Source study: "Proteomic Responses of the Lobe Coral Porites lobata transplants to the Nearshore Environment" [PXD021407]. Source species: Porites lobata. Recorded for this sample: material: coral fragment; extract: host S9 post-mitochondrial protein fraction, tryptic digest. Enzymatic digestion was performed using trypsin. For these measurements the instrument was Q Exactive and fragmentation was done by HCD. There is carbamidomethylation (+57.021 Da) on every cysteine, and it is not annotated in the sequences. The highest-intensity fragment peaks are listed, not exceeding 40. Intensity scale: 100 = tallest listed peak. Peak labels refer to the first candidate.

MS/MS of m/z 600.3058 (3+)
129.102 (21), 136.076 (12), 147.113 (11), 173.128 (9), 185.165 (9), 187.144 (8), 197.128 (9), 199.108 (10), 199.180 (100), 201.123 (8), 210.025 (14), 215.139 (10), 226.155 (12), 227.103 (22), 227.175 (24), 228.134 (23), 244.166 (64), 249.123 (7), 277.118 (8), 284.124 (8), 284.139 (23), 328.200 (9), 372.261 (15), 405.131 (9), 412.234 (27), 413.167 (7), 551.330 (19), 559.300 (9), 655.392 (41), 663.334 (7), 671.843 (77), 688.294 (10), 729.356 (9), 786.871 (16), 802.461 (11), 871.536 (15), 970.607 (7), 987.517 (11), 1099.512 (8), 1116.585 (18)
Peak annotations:
y1 147.113
y2 244.166
y3 372.261
y5 655.392
y5++ 328.200
y6 802.461
y9 1116.585
y11++ 671.843
y12++ 729.356
y13++ 786.871
b2 227.175
y1-H2O 129.102
y2-H2O 226.155
y11-NH3++ 663.334
a2 199.180
internal PE-CO 199.108
internal PE 227.103
internal PEG 284.124
internal PW 284.139
internal PWK 412.234
internal PEGE 413.167
internal FPWK 559.300
internal PEGEQF 688.294
Matches:
1. LLDDPEGEQFPWKPK: secure, 99%
Theoretical neutral mass: 1797.8938 Da
Intensity explained: 75%
Backbone bonds with an ion: 9 of 14
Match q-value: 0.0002
Taxon: Porites lobata
Observed mass: 1797.896 Da
Residues the ladder does not order: P5-E6, G7-Q9, P11-W12